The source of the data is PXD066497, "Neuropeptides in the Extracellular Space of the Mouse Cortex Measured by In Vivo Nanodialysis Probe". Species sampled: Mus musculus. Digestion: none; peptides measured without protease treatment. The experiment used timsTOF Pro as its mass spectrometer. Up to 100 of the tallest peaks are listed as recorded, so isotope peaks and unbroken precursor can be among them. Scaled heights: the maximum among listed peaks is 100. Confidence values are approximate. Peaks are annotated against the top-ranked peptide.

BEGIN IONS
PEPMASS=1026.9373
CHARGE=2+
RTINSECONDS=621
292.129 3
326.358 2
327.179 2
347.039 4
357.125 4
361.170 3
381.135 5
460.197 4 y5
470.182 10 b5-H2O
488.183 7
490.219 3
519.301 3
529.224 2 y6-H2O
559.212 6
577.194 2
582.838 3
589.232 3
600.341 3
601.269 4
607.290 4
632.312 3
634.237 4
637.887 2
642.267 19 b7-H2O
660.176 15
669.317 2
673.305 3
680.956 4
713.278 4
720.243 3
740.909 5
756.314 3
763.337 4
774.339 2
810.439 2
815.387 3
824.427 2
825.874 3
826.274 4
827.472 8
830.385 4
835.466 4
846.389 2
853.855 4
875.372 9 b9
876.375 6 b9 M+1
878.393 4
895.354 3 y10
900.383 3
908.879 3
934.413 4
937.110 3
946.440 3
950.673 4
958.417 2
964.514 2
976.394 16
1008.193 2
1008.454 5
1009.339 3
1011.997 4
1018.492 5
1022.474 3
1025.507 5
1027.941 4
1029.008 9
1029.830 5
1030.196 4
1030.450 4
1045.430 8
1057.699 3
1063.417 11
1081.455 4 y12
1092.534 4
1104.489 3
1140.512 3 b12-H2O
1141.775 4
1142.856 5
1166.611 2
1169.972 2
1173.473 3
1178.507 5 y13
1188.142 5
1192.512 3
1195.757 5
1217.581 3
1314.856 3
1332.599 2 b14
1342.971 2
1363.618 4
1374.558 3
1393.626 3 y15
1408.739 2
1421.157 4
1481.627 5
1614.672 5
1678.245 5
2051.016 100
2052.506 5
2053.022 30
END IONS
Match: [Acetyl]-AESSAATQSPSVSSSSSGAEPS (fairly high)
Share of listed intensity explained: 13%
Bonds covered: 6 of 21
Protein: Reticulon-3 (Rtn3, Q9ES97)
Taxon: Mus musculus